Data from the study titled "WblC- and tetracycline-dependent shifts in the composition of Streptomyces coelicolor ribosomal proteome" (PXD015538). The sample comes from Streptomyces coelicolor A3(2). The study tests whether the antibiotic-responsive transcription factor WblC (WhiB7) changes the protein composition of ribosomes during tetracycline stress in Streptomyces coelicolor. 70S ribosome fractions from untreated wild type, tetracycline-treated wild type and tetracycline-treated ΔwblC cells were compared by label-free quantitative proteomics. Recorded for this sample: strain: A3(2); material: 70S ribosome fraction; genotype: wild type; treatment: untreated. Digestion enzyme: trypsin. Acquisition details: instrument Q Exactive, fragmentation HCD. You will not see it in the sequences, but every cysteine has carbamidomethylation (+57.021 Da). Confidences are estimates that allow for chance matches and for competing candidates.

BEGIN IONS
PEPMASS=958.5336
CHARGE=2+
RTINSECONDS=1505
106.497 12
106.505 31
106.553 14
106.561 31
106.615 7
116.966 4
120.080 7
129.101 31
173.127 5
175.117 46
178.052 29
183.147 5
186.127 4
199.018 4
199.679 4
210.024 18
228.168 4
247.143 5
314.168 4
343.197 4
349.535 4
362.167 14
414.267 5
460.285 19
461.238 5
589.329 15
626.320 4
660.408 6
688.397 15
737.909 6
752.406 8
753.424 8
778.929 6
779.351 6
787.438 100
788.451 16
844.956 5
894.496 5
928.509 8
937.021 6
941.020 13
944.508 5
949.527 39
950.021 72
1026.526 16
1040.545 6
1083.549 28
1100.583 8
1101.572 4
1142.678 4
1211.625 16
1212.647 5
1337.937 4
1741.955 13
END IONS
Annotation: 787.438 y15++, 950.021 p-NH3++, 175.117 y1, 949.527 p-H2O++, 1083.549 y11-NH3, 460.285 y4, 1211.625 y12-NH3, 1026.526 y10-NH3, 589.329 b5, 688.397 b6, 362.167 internal DVF, 1741.955 b17, 928.509 y9-H2O, 1100.583 y11, 120.080 imm F, 737.909 y14++, 660.408 a6, 778.929 y15-NH3++, 844.956 y16++, 247.143 internal VF, 894.496 y17++, 461.238 internal VDVF, 314.168 internal VDV, 228.168 b2, 343.197 b3
Candidate: KVDVFVKGPGSGRETAIR
Confidence: secure, 99%
PTMs: none; Theoretical neutral mass: 1915.0639 Da; Error: -5.9 ppm; Explained intensity: 61%; Bonds covered: 9 of 17; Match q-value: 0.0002; Source protein: Small ribosomal subunit protein uS11 (rpsK, P72403); Protein positions: 86-103; Precursor neutral mass: 1915.053 Da; Residues the ladder does not order: G8-E14, T15-I17